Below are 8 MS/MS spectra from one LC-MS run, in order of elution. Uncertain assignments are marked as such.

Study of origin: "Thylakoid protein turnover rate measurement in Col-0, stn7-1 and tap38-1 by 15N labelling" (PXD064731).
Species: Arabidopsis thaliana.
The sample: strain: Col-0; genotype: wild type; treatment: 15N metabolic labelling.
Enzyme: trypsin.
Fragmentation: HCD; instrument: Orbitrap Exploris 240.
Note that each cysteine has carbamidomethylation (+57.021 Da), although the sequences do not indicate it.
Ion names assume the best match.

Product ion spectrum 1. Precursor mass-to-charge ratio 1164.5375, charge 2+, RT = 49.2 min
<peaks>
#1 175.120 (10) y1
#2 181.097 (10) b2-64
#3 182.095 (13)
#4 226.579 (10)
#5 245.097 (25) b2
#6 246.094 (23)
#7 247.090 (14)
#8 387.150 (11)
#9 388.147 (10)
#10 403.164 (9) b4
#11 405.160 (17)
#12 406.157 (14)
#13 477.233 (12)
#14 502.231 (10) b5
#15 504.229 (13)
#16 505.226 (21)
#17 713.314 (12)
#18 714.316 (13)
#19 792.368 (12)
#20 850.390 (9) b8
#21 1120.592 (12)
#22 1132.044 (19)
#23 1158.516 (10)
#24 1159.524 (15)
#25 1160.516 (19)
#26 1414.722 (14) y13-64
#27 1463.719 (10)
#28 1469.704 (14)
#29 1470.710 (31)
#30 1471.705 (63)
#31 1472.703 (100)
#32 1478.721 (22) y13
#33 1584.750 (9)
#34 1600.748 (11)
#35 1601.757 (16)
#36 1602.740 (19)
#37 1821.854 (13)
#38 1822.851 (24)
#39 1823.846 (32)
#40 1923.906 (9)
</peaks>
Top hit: M[Oxidation]PSAVGYQPTLSTEM[Oxidation]GTLQER
Posterior probability: 35%

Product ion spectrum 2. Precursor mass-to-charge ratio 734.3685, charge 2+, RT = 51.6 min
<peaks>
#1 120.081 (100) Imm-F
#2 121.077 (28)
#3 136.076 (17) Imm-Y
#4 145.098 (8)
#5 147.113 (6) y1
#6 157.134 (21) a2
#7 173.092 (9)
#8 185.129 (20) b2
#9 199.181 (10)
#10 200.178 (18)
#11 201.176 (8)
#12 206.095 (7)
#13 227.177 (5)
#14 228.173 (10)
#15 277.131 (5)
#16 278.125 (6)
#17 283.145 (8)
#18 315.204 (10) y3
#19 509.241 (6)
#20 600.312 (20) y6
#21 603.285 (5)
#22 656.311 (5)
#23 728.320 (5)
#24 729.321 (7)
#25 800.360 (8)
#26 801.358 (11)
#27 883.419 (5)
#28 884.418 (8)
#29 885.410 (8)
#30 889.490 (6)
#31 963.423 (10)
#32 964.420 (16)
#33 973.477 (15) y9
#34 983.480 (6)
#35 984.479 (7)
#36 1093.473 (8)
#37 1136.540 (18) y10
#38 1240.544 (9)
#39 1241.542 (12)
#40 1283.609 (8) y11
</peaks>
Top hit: LAFYD[Dehydrated]YIGNNPAK
Posterior probability: 85%
Intensity explained: 47%
Cleavages seen: 6 of 12
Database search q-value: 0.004
Source protein: Photosystem II CP47 reaction center protein (psbB, P56777)

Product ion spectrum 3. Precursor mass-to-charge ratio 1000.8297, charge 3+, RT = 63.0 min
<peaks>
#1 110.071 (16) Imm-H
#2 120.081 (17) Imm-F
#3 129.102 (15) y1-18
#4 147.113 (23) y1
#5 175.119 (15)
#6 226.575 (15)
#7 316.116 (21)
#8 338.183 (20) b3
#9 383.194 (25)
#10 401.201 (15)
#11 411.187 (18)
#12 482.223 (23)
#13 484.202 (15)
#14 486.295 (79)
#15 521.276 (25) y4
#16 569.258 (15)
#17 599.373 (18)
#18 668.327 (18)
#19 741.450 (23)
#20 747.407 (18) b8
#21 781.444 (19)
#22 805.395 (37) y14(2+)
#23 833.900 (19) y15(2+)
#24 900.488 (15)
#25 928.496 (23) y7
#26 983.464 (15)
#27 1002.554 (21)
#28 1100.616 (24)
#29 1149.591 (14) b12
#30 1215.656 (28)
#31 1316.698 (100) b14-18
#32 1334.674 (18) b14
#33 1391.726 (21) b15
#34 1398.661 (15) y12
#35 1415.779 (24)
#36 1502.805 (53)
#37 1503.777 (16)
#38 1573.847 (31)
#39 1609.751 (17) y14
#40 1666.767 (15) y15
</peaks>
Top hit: LSHVGPGVLSMANAGPNTN[Ammonia-loss]GSQFFICTIK
Posterior probability: 25%
Alternatives: LSHVGPGVLSMANAGPN[Ammonia-loss]TNGSQFFICTIK [10%]
Localization is not certain.

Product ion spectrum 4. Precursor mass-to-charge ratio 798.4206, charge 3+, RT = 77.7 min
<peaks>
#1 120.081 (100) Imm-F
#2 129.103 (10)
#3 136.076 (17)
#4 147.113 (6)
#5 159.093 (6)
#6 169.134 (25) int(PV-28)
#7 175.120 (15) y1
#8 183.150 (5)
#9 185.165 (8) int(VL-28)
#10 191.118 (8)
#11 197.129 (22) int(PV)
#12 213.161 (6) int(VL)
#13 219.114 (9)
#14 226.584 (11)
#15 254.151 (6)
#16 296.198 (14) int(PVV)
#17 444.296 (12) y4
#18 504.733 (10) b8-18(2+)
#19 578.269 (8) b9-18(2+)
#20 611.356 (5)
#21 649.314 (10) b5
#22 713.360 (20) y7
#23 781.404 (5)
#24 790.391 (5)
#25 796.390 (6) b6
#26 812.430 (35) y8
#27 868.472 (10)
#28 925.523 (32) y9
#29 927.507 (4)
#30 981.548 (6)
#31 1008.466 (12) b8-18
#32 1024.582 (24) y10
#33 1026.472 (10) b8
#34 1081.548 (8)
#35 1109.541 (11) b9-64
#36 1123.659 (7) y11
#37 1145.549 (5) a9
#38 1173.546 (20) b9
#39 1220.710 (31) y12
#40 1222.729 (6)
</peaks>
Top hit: RM[Oxidation]PTFFETFPVVLVD[Dehydrated]GDGIVR
Posterior probability: 45%
Alternatives: RM[Oxidation]PTFFETFPVVLVDGD[Dehydrated]GIVR [45%]
Localization is not certain.
Source protein: Photosystem II CP47 reaction center protein (psbB, P56777)

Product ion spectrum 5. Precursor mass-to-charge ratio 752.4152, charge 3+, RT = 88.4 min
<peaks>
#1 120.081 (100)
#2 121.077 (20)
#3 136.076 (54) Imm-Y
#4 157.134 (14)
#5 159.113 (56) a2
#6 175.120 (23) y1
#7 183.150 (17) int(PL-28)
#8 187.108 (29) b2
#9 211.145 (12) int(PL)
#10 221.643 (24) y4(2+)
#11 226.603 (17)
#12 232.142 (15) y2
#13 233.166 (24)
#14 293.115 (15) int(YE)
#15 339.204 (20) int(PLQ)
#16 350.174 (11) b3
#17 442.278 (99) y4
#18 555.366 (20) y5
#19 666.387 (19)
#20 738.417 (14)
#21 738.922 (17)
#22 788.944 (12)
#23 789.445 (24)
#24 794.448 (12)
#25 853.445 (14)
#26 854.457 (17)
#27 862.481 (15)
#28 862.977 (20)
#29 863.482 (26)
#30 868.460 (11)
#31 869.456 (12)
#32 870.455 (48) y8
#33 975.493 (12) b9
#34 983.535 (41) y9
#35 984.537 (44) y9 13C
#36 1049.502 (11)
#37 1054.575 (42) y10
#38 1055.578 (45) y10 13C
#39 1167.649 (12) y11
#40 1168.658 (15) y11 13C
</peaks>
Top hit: SVYEPLQTGLIAID[Dehydrated]SMIPIGR
Posterior probability: 70%
Alternatives: SVYEPLQTGLIAIDS[Dehydrated]MIPIGR [15%]
Localization is not certain.
Source protein: ATP synthase subunit alpha, chloroplastic (atpA, P56757)

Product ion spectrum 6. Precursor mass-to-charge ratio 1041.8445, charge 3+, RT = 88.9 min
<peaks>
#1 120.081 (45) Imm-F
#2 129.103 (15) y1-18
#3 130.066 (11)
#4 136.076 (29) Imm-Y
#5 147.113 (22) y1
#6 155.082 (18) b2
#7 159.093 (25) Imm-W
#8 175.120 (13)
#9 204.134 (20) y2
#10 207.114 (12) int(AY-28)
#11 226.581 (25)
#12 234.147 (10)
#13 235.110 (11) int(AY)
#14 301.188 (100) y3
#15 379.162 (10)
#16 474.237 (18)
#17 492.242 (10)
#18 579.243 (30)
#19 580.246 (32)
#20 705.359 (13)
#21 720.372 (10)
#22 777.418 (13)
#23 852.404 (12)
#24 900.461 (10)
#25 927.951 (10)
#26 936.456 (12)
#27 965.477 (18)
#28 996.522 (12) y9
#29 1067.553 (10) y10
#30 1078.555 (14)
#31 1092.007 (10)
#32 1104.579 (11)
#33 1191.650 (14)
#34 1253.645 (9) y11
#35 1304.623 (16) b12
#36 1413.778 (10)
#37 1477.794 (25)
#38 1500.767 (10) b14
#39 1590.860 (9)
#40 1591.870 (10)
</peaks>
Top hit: GPIENLFDHIAD[Dehydrated]PVANNAWAYATNFVPGK
Posterior probability: 15%
Alternatives: GPIENLFD[Dehydrated]HIADPVANNAWAYATNFVPGK [15%]
Localization is not certain.

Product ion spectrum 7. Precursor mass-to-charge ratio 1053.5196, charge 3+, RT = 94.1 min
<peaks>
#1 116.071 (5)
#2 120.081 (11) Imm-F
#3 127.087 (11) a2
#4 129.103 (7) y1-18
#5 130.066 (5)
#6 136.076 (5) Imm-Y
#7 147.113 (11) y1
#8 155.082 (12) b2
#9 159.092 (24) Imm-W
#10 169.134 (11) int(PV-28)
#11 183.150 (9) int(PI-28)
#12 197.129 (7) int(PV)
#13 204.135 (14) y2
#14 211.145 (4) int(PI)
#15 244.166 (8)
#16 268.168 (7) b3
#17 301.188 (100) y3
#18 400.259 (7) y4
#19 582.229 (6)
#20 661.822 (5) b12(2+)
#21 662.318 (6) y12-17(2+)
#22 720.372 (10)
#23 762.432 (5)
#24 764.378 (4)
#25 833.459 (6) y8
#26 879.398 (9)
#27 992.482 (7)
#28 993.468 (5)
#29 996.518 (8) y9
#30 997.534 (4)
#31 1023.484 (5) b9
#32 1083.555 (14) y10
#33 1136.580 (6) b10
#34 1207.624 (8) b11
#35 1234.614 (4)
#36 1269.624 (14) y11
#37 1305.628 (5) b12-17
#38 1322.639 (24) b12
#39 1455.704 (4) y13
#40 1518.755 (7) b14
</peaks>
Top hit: GPIENLFDHLADPVANN[Deamidated]AWSYATNFVPGK
Posterior probability: 45%
Alternatives: GPIENLFDHLADPVANNAWSYATNFVPGK isolated at M+1 [35%]; GPIENLFDHLADPVAN[Deamidated]NAWSYATNFVPGK [15%]

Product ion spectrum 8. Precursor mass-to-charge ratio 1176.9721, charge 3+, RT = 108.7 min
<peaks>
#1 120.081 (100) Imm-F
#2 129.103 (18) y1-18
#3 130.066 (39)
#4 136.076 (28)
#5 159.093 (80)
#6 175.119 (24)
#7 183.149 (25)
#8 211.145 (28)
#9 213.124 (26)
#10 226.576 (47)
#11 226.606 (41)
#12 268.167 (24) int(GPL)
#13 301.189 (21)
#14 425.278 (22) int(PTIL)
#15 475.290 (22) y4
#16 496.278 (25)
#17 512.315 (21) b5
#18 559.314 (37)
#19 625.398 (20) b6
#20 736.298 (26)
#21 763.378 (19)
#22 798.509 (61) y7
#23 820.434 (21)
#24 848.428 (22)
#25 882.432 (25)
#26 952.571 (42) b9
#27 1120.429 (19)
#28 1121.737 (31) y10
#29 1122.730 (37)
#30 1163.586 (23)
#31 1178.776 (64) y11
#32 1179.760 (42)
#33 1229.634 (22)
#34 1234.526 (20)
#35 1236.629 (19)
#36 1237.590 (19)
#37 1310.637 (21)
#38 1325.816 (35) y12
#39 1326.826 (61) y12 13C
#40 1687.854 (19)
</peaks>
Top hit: ISPTILLDVPEASSMM[Oxidation]QEEIFGPLLPIITVQK isolated at M+3
Posterior probability: 30%
Alternatives: ISPTILLDVPEASSM[Oxidation]MQEEIFGPLLPIITVQK isolated at M+3 [25%]
Localization is not certain.